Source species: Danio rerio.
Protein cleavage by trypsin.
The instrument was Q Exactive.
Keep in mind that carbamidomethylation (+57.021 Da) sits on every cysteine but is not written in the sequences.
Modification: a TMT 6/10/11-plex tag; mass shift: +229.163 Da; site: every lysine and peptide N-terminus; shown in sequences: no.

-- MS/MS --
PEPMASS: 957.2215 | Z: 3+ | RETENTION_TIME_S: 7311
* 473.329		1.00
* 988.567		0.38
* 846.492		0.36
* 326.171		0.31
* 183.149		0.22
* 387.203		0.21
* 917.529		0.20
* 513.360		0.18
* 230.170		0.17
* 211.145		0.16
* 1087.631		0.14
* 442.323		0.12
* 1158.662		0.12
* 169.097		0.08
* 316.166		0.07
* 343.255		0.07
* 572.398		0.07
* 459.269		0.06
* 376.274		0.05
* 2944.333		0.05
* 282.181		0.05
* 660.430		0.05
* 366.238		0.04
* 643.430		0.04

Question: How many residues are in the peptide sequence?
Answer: It has 24 residues.

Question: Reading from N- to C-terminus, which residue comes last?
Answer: Lysine, K.

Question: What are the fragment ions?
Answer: y1 +K (376.274), y2 +P (473.329), y3 +V (572.398), y4 +A (643.430), b1 +I (343.255), b2 +V (442.323), b3 +A (513.360), b4 +F (660.430), b6 +AD (846.492), b7 +A (917.529), b8 +A (988.567), b9 +V (1087.631), b10 +A (1158.662), internal AP (169.097), internal PI-CO (183.149), internal PI (211.145), internal API (282.181), internal PAF (316.166), internal PID (326.171), internal APAF (387.203), intact tag (230.170)

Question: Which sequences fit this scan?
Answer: IVAFADAAVAPIDFPIAPAFAVPK, high